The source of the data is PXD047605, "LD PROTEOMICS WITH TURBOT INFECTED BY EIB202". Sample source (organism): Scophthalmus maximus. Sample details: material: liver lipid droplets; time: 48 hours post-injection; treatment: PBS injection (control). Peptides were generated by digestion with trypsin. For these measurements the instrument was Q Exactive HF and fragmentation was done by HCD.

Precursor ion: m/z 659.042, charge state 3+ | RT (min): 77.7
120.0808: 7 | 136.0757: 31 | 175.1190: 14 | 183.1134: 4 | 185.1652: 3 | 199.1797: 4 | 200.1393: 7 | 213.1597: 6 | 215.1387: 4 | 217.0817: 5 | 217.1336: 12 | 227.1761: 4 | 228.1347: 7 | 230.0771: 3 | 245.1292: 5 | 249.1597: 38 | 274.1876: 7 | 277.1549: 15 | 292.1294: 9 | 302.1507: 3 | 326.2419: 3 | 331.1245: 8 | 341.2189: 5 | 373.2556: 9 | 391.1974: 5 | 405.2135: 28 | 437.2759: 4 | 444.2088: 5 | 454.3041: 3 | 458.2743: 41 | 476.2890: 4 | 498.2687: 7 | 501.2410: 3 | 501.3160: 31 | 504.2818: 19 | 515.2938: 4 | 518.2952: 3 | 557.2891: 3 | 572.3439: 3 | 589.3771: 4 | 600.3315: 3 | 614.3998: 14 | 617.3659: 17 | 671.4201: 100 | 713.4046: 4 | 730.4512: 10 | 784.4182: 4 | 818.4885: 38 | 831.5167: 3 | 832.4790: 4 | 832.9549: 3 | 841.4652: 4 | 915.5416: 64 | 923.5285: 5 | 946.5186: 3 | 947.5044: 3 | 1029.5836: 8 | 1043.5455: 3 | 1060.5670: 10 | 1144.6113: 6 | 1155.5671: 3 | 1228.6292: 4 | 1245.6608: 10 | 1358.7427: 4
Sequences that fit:
1. LYQVLLTDNPFGIQVVR (0.99)
PTMs: none | Calculated mass: 1974.0938 Da | Intensity explained: 91% | Backbone bonds with an ion: 15 of 16 | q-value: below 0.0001
Matched peaks: 175.1190 (y1) | 274.1876 (y2) | 373.2556 (y3) | 501.3160 (y4) | 614.3998 (y5) | 671.4201 (y6) | 818.4885 (y7) | 915.5416 (y8) | 458.2743 (y8(2+)) | 1029.5836 (y9) | 515.2938 (y9(2+)) | 1144.6113 (y10) | 1245.6608 (y11) | 1358.7427 (y12) | 277.1549 (b2) | 405.2135 (b3) | 504.2818 (b4) | 617.3659 (b5) | 730.4512 (b6) | 946.5186 (b8) | 1060.5670 (b9) | 1228.6292 (y11-NH3) | 841.4652 (y15-NH3(2+)) | 1043.5455 (b9-NH3) | 249.1597 (a2) | 476.2890 (a4) | 185.1652 (VL-CO internal) | 199.1797 (LL-CO internal) | 200.1393 (QV-CO internal) | 213.1597 (VL internal) | 215.1387 (LT internal) | 217.0817 (TD internal) | 217.1336 (PF-CO internal) | 227.1761 (LL internal) | 228.1347 (QV internal) | 230.0771 (DN internal) | 245.1292 (PF internal) | 292.1294 (YQ internal) | 302.1507 (PFG internal) | 326.2419 (VLL internal) | 331.1245 (TDN internal) | 341.2189 (QVL internal) | 391.1974 (YQV internal) | 444.2088 (LTDN internal) | 454.3041 (QVLL internal) | 120.0808 (immonium F) | 136.0757 (immonium Y)